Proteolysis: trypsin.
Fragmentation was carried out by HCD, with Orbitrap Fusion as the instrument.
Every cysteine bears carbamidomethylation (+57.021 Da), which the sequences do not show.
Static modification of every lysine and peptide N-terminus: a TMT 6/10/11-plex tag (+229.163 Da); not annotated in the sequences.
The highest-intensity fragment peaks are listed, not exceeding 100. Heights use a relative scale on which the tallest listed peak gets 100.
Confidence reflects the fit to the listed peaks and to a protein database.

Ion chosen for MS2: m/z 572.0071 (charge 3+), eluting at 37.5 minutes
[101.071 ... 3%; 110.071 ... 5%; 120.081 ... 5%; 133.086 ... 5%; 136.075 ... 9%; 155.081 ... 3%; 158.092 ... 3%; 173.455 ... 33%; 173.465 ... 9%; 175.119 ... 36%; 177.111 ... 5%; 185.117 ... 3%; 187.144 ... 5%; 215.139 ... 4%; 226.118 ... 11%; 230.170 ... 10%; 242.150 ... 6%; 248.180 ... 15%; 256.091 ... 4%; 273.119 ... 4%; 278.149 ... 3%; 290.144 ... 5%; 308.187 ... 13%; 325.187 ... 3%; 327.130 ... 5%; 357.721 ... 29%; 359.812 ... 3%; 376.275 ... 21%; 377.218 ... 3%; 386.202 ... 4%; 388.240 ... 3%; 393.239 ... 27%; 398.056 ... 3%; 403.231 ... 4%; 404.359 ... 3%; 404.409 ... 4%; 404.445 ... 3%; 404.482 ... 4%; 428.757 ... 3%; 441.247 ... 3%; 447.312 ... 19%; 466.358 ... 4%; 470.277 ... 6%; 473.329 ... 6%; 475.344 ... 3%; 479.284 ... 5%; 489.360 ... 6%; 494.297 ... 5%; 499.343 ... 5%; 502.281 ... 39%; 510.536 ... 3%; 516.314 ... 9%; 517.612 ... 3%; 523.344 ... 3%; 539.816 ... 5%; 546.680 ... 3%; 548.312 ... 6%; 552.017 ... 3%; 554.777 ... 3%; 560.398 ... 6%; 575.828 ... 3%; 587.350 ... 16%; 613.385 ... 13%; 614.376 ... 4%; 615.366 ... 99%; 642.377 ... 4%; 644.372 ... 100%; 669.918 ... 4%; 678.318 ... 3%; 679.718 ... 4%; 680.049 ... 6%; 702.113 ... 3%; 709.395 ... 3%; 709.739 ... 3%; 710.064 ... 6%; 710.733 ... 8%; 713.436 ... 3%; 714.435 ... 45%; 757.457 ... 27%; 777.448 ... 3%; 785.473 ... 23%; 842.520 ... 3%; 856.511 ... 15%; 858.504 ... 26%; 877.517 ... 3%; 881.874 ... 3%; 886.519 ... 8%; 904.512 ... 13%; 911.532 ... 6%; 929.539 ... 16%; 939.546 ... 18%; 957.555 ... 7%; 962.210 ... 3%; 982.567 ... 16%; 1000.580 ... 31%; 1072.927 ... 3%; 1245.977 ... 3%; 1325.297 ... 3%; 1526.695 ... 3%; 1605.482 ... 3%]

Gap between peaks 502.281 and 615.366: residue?
The distance between the peaks is 113.085, which fits the residue mass of leucine or isoleucine (L/I), 113.084.

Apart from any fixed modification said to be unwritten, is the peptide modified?
Yes, namely deamidation on N14.

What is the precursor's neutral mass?
Neutral mass: 1712.999 Da; formula: (m/z − 1.00728) × 3.

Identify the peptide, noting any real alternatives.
{"SANLVAATLGAILN[Deamidated]R": 0.99}

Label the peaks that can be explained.
y(1) 175.12, y(2) 290.14, y(3) 403.23, y(4) 516.31, y(5) 587.35, y(6) 644.37, y(7) 757.46, y(8) 858.50, y(9) 929.54, y(10) 1000.58, b(2) 388.24, b(3) 502.28, b(4) 615.37, b(5) 714.44, b(6) 785.47, b(7) 856.51, b(8) 957.56, y(1)-17 158.09, y(2)-17 273.12, y(3)-17 386.20, y(9)-18 911.53, y(10)-18 982.57, b(8)-18 939.55, internal TL-28 187.14, internal TL 215.14, internal VAA 242.15, tag ion 230.17